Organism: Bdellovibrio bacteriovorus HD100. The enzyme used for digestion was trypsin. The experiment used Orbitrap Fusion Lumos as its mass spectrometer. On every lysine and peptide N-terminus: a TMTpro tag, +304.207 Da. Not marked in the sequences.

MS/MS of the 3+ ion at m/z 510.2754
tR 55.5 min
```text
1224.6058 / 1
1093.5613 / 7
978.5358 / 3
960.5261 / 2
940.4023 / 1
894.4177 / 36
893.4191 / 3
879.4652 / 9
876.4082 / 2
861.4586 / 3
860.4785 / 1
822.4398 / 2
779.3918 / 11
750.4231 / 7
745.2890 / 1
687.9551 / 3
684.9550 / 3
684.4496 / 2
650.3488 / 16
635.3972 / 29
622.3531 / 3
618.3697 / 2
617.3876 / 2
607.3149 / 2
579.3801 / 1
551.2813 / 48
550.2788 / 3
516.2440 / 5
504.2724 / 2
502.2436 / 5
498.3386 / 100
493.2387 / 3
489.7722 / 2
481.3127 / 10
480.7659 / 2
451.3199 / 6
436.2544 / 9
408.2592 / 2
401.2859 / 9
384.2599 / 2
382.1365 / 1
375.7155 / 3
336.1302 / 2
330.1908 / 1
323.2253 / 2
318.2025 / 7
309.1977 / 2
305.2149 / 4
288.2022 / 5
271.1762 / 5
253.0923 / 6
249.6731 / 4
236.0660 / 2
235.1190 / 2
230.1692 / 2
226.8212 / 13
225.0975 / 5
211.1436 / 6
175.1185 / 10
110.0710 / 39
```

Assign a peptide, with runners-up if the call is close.
MDVEDHPLIR
Match probability: 99%

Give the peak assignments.
- 175.1185: y1 +R
- 288.2022: y2 +I
- 401.2859: y3 +L
- 498.3386: y4 +P
- 249.6731: y4++
- 635.3972: y5 +H
- 318.2025: y5++
- 750.4231: y6 +D
- 375.7155: y6++
- 879.4652: y7 +E
- 978.5358: y8 +V
- 489.7722: y8++
- 1093.5613: y9 +D
- 436.2544: b1 +M
- 551.2813: b2 +D
- 650.3488: b3 +V
- 779.3918: b4 +E
- 894.4177: b5 +D
- 516.2440: b6++ +H
- 271.1762: y2-NH3
- 384.2599: y3-NH3
- 481.3127: y4-NH3
- 618.3697: y5-NH3
- 861.4586: y7-H2O
- 960.5261: y8-H2O
- 480.7659: y8-H2O++
- 876.4082: b5-H2O
- 408.2592: a1
- 622.3531: a3
- 504.2724: precursor-H2O+++
- 211.1436: int. PL
- 225.0975: int. DH-CO
- 235.1190: int. HP
- 253.0923: int. DH
- 382.1365: int. EDH
- 110.0710: H immonium
- 305.2149: intact tag

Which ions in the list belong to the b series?
b1, b2, b3, b4, b5 and b6.

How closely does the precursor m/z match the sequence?
The calculated m/z is 510.2753, so the error is +0.2 ppm.

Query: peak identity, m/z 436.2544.
The signal at m/z 436.2544 is annotated b1: the first residue (M), charge 1+.